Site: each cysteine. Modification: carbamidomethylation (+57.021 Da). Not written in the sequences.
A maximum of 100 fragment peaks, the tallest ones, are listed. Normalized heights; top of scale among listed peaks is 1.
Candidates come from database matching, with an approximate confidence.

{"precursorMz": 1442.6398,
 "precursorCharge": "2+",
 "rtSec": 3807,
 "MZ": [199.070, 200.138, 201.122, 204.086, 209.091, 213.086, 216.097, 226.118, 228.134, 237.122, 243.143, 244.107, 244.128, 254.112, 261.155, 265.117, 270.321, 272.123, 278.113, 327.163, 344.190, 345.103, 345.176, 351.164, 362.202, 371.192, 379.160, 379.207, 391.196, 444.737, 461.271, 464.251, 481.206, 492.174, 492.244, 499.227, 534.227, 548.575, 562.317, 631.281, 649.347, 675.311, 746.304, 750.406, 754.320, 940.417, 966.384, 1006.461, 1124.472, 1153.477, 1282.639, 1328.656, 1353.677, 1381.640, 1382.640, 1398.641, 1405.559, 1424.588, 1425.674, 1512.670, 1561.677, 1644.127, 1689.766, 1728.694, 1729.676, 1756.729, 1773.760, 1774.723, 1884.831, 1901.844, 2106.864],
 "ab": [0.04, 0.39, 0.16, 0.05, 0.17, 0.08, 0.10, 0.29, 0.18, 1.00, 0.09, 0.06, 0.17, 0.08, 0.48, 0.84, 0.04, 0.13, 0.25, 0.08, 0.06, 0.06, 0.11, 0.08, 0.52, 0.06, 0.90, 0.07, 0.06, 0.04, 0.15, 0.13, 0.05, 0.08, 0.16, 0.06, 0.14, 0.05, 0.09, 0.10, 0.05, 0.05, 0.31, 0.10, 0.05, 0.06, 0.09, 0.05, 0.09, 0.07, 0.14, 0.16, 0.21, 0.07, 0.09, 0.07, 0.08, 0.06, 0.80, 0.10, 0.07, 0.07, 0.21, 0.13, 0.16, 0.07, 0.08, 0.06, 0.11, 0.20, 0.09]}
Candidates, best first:
- TYNIFDNDPDFRDDYGWTSTVTNK (confidence 0.99)
PTMs: none; Chemical formula: C128H178N32O45; Mass error: +0.9 ppm; Matched intensity: 67%; Bond coverage: 12 of 23; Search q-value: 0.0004; Order taken from the database: T1-Y2, F5-D8, P9-D10, F11-D14, Y15-W17, N23-K24
Ions assigned:
- a2, 237.122
- b3, 379.160
- b2, 265.117
- y3, 362.202
- y2, 261.155
- internal-NI-CO, 200.138
- internal-PDFRDD, 746.304
- internal-YN, 278.113
- y14, 1689.766
- y16, 1901.844
- internal-NI, 228.134
- y2-NH3, 244.128
- b4, 492.244
- internal-TV, 201.122
- y4, 461.271
- internal-DFRD, 534.227
- a4, 464.251
- b14, 1728.694
- y16-NH3, 1884.831
- y3-NH3, 345.176
- y7, 750.406
- internal-TN, 216.097
- internal-PDFRD, 631.281
- b8-NH3, 966.384
- y2-H2O, 243.143
- y5, 562.317
- internal-FDND, 492.174
- a3, 351.164
- internal-DP, 213.086
- b19-NH3++, 1153.477
- internal-DND, 345.103
- internal-GW, 244.107
- y3-H2O, 344.190
- internal-YNI, 391.196
- y6, 649.347

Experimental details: The peptides result from digestion with trypsin. Precursor fragmentation: HCD.